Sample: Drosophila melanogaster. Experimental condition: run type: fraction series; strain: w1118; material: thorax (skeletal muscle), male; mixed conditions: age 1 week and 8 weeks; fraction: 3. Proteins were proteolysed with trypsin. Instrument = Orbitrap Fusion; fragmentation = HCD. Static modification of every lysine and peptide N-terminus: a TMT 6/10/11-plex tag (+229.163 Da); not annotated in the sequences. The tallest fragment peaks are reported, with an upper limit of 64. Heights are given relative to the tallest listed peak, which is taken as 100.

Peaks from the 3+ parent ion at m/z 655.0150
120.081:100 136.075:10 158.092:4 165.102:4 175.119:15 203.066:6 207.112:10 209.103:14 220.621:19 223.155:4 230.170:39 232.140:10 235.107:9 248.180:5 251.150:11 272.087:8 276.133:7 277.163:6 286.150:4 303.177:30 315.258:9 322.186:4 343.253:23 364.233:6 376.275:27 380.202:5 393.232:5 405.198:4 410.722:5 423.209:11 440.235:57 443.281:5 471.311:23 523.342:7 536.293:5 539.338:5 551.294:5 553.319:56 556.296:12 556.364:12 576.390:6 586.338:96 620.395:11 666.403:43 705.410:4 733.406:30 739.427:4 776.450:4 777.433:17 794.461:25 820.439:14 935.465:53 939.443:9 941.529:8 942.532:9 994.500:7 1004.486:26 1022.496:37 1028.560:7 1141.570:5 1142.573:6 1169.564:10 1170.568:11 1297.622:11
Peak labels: 120.081 [Imm-F] | 586.338 [b3] | 440.235 [y4] | 553.319 [y5] | 935.465 [b6] | 666.403 [y6] | 230.170 [tag ion] | 1022.496 [b7] | 733.406 [b4] | 303.177 [y3] | 1004.486 [b7-H2O] | 794.461 [y7] | 343.253 [b1] | 471.311 [b2] | 220.621 [y4²⁺] | 777.433 [y7-NH3] | 175.119 [y1] | 820.439 [b5] | 209.103 [int(HA)] | 423.209 [y4-NH3] | 1170.568 [b8+i] | 251.150 [int(LH)] | 1297.622 [b9] | 207.112 [int(FS-CO)] | 1169.564 [b8] | 232.140 [y2] | 235.107 [int(FS)] | 315.258 [a1] | 942.532 [y8+i] | 941.529 [y8] | 994.500 [a7] | 276.133 [int(FQ)] | 1028.560 [y9] | 277.163 [y5²⁺] | 1142.573 [a8+i] | 364.233 [int(ILH)] | 203.066 [int(SD)] | 1141.570 [a8] | 536.293 [y5-NH3] | 322.186 [int(LHA)] | 286.150 [y3-NH3] | 705.410 [a4] | 158.092 [y1-NH3] | 223.155 [int(LH-CO)]
What it could be:
  LQDFSDSFQILHAGR (almost certain, 99%)
Molecular formula: C85[13C]4H136N23[15N]O26; Precursor error: +3.5 ppm; Cleavages seen: 14 of 14; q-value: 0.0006; Measured neutral mass: 1962.023 Da; Order taken from the database: none